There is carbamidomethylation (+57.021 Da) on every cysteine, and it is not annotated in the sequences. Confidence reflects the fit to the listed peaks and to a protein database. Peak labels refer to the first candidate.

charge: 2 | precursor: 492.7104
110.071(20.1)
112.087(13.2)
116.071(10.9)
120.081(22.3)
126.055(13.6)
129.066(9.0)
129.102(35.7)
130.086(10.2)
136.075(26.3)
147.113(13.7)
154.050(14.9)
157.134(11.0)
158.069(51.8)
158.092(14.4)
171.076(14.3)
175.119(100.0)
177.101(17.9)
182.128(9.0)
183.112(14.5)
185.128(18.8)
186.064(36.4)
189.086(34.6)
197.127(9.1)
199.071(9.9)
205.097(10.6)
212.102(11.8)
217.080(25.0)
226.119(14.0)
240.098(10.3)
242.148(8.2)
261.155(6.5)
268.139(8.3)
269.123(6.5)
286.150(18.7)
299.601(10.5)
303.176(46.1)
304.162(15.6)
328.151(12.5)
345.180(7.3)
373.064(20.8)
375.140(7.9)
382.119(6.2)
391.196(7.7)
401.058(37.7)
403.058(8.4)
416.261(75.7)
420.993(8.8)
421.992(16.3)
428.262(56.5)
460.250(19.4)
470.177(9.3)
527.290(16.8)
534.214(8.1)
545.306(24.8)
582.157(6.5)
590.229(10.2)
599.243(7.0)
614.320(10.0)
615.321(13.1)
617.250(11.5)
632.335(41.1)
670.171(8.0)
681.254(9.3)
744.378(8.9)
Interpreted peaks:
y1	175.119
y4	534.214
b2	205.097
b3	304.162
b6	681.254
y1-NH3	158.092
y2-H2O	286.150
y5-CH4SO	617.250
a2	177.101
imm R-NH3	112.087
imm F	120.081
Ranking:
#1 GFVM[+15.9949]DDER, probability 0.98
Molecular formula: C40H61N11O16S | Calculated mass: 983.4018 Da | Backbone bonds with an ion: 5 of 7 | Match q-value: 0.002 | Order taken from the database: G1-F2

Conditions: Enzyme: trypsin. The measurements used Q Exactive as the mass spectrometer and HCD for fragmentation.